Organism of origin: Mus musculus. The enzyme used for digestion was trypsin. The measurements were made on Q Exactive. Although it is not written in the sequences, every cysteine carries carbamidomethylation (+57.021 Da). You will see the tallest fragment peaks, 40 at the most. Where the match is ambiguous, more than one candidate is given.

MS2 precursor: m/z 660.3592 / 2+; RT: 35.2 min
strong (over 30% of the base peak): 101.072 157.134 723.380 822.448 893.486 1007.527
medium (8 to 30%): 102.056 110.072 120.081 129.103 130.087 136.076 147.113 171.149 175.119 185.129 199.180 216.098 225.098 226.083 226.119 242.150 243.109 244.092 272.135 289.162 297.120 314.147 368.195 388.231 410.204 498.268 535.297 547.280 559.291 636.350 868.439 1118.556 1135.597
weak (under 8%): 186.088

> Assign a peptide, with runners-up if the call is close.
ALQNAVSTFVNR
Conf.: 0.99

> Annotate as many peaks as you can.
101.07 imm(Q); 120.08 imm(F); 157.13 a2; 175.12 y1; 185.13 b2; 186.09 int(NA); 242.15 int(LQ); 243.11 int(QN); 272.14 y2-NH3; 289.16 y2; 314.15 int(QNA); 388.23 y3; 410.20 b4-NH3; 498.27 b5; 535.30 y4; 559.29 y10-H2O^2; 636.35 y5; 723.38 y6; 822.45 y7; 893.49 y8; 1007.53 y9; 1118.56 y10-NH3; 1135.60 y10

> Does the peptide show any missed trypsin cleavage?
No site was missed.